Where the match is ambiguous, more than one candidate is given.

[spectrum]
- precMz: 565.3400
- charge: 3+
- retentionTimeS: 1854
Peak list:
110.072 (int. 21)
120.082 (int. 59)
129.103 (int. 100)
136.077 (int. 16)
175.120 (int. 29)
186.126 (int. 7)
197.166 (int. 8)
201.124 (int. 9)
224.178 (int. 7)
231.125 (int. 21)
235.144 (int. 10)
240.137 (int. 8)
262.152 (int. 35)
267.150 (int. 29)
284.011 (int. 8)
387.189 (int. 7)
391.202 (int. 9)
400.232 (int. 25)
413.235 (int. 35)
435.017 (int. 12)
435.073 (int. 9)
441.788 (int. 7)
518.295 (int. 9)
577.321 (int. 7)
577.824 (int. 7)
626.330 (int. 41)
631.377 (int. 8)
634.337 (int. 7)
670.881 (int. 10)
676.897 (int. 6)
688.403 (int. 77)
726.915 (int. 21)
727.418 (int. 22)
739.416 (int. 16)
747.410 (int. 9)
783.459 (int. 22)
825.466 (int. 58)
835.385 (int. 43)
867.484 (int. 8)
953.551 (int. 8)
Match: KLLSVAEKHGLTLER (prob. 99%)
Mods: none
Molecular formula: C75H132N22O22
Calculated mass: 1692.9887 Da
Bond coverage: 9 of 14
Protein match: Enhancer of mRNA-decapping protein 3 (EDC3, Q96F86)
Location: 289-303
Species: Homo sapiens
Measured neutral mass: 1692.998 Da
Stretches of unproven order: L3-V5, A6-E7, T12-E14
Annotated peaks:
ion	m/z
imm H	110.072
y1	175.120
b2-18	224.178
internal-SVAE	387.189
y7^2	413.235
y4	518.295
y10^2	577.321
y10^2+i	577.824
y5	631.377
y6	688.403
y13^2	726.915
y13^2+i	727.418
y14^2	783.459
y7	825.466
y8	953.551

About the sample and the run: Species: Homo sapiens. The sample was digested using trypsin. Fragmentation method: HCD.